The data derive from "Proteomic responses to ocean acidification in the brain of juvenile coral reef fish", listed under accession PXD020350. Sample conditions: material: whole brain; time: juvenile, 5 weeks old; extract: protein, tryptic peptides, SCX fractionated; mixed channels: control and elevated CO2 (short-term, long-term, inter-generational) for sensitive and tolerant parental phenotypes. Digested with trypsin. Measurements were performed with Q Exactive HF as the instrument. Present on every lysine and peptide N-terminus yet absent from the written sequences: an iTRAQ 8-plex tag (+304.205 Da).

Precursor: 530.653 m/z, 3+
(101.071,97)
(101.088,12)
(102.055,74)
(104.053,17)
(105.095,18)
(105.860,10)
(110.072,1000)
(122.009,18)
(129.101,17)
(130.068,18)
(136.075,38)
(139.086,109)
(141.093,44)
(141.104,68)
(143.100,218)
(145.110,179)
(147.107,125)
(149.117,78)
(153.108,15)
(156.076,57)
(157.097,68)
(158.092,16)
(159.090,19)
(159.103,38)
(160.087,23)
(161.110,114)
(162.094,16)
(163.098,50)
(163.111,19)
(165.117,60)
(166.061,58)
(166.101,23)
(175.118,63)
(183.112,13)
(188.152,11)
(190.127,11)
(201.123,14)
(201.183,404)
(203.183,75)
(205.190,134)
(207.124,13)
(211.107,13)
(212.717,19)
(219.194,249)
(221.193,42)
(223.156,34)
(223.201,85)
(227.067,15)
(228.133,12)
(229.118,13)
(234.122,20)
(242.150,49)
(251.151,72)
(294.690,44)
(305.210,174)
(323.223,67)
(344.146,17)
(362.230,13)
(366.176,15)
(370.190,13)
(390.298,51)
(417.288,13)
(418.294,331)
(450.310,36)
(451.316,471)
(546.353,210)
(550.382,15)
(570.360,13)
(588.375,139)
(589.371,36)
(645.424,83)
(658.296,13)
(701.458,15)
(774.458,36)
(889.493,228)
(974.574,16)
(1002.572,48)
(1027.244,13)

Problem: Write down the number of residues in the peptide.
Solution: 8 residues.

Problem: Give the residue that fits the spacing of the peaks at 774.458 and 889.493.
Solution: Gap: 115.035 | Match: aspartate (D) | Residue mass: 115.027

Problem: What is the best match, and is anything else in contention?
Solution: IQVEDLHK
Estimated confidence: firm, 99%
Could also be: none found

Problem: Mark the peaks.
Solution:
101.071	Q immonium
102.055	E immonium
110.072	H immonium
201.123	internal VE-CO
211.107	internal VE-H2O
223.156	internal LH-CO
228.133	internal QV
229.118	internal VE
251.151	internal LH
294.690	y2^2
305.210	intact tag
344.146	internal VED
366.176	internal DLH
390.298	a1
418.294	b1
451.316	y1
546.353	b2
570.360	y2-H2O
588.375	y2
645.424	b3
701.458	y3
774.458	b4
889.493	b5
974.574	a6
1002.572	b6

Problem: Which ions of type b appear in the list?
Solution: b1, b2, b3, b4, b5 and b6.

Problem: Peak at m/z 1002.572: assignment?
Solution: At m/z 1002.572: b6, corresponding to the first 6 residues (IQVEDL), charge 1+.